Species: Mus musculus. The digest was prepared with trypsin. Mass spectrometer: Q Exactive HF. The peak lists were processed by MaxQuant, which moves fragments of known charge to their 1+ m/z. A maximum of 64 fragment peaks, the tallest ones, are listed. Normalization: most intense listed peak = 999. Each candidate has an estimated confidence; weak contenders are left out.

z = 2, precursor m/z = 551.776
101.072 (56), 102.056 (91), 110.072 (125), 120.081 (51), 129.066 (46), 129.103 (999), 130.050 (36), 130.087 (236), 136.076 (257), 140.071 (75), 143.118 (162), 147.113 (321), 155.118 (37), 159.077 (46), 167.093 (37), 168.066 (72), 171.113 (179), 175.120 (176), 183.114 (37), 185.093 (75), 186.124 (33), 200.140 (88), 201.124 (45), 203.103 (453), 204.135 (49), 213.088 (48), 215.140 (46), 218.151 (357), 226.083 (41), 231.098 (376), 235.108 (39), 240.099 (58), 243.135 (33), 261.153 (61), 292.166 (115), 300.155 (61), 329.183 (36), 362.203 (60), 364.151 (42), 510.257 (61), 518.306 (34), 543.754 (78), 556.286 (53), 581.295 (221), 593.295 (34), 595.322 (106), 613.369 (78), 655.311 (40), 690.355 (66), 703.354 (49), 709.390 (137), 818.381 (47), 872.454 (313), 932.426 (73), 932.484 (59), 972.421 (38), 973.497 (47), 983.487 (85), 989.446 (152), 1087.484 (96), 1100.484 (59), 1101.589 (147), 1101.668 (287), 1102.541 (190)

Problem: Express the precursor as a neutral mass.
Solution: In daltons, 1101.537, from (m/z − 1.00728) × 2.

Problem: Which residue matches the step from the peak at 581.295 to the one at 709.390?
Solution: A residue mass of 128.095, that of lysine (K), matches the observed gap of 128.095.

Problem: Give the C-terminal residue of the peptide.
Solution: It is lysine (K).

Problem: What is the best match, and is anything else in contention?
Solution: TEYKAYEAK
Posterior probability: 0.99

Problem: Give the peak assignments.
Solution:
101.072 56 none
102.056 91 immonium E
110.072 125 none
120.081 51 none
129.066 46 none
129.103 999 y1-H2O
130.050 36 none
130.087 236 y1-NH3
136.076 257 immonium Y
140.071 75 none
143.118 162 none
147.113 321 y1
155.118 37 none
159.077 46 none
167.093 37 none
168.066 72 none
171.113 179 none
175.120 176 none
183.114 37 none
185.093 75 none
186.124 33 none
200.140 88 y2-H2O
201.124 45 y2-NH3
203.103 453 a2
204.135 49 none
213.088 48 b2-H2O
215.140 46 none
218.151 357 y2
226.083 41 none
231.098 376 b2
235.108 39 none
240.099 58 none
243.135 33 none
261.153 61 none
292.166 115 none
300.155 61 none
329.183 36 y3-H2O
362.203 60 none
364.151 42 int. AYE
510.257 61 y4
518.306 34 none
543.754 78 none
556.286 53 none
581.295 221 y5
593.295 34 b5
595.322 106 none
613.369 78 none
655.311 40 none
690.355 66 none
703.354 49 none
709.390 137 y6
818.381 47 none
872.454 313 y7
932.426 73 none
932.484 59 none
972.421 38 none
973.497 47 none
983.487 85 y8-H2O
989.446 152 none
1087.484 96 none
1100.484 59 none
1101.589 147 none
1101.668 287 none
1102.541 190 parent